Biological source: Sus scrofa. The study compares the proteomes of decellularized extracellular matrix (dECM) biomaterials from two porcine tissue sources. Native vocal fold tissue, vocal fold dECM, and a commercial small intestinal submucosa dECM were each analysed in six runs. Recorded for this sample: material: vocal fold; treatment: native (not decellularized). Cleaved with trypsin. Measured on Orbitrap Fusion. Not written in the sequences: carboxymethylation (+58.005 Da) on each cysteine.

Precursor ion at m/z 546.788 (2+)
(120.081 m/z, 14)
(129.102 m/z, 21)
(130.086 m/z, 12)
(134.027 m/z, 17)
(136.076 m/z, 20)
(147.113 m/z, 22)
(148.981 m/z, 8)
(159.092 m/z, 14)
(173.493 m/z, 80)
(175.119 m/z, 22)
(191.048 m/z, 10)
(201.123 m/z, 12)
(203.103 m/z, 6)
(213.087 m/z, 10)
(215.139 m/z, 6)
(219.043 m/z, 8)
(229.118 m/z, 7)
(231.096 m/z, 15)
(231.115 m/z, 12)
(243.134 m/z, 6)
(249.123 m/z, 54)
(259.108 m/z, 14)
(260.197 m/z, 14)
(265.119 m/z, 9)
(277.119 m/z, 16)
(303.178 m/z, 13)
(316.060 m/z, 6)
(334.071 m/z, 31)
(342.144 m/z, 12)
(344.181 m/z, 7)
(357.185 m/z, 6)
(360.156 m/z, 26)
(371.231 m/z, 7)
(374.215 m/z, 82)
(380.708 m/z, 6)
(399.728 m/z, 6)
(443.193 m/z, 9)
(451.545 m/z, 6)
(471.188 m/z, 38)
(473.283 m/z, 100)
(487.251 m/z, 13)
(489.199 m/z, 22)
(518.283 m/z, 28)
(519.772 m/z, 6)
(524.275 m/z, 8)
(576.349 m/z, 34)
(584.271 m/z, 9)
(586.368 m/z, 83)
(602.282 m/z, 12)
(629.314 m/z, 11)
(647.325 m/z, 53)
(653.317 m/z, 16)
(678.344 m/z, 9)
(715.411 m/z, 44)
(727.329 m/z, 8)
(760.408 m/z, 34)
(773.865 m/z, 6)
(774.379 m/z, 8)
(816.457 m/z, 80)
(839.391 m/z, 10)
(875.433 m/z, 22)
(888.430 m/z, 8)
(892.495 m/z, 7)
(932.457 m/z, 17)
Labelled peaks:
175.119: y1 +R
303.178: y2 +Q
374.215: y3 +A
473.283: y4 +V
586.368: y5 +L
715.411: y6 +E
816.457: y7 +T
277.119: b2 +EF
357.185: y3-NH3
399.728: y7-H2O 2+
259.108: b2-H2O
360.156: b3-H2O
489.199: b4-H2O
602.282: b5-H2O
249.123: a2
203.103: int TE-CO
213.087: int TE-H2O
215.139: int EL-CO
231.096: int TE
243.134: int EL
344.181: int TEL
120.081: immonium F
Proposed sequence: EFTELVAQR (confidence 99%)
Modified residues: none
Formula: C48H77N13O16
Theoretical neutral mass: 1091.5611 Da
Explained intensity: 48%
Probable co-eluting peptide: CGDLEEELK (2+), giving y1 147.113, b2 219.043, y2 260.197, b3 334.071, y4 518.283, y5 647.325, y6 760.408, y7 875.433, y8 932.457